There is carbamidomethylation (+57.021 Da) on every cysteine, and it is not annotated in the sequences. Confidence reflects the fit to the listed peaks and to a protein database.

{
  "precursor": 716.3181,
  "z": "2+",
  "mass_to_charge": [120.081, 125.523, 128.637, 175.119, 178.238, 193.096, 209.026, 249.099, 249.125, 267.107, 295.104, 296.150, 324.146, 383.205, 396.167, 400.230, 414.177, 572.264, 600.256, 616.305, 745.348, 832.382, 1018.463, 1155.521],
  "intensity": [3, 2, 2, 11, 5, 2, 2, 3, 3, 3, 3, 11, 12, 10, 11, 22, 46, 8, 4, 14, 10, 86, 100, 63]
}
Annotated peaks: y1 +R at 175.119; y3 +PQ at 400.230; y5 +SE at 616.305; y6 +E at 745.348; y7 +S at 832.382; y8 +W at 1018.463; y9 +H at 1155.521; b3 +FEH at 414.177; b4 +W at 600.256; y3-NH3 at 383.205; b3-H2O at 396.167; a2 at 249.125; a4 at 572.264; internal-EH-H2O at 249.099; internal-EH at 267.107; internal-HW-CO at 296.150; internal-HW at 324.146; imm F at 120.081
Candidate sequences: {"FEHWSESEPQR": "99%"}
Mods: none | Chemical formula: C63H86N18O21 | Calculated mass: 1430.6215 Da | Error: +0.1 ppm | Intensity explained: 96% | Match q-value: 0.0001 | Protein's organism: Trichoplusia ni | Precursor neutral mass: 1430.622 Da | Order not shown by the fragments: F1-E2, S7-E8, P9-Q10

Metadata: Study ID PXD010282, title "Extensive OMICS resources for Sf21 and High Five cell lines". Species in the dataset: Spodoptera frugiperda and Trichoplusia ni. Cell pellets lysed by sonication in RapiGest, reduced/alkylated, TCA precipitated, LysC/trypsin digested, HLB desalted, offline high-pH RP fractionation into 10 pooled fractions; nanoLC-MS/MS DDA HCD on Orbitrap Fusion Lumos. Conditions of this sample: strain: High Five; material: cells; extract: tryptic peptides, high pH reversed-phase prefractionated; method: MaxQuant Andromeda peak list, HCD FTMS. Protease used: trypsin. Fragment m/z values are singly charged equivalents where a charge could be assigned, and as recorded otherwise.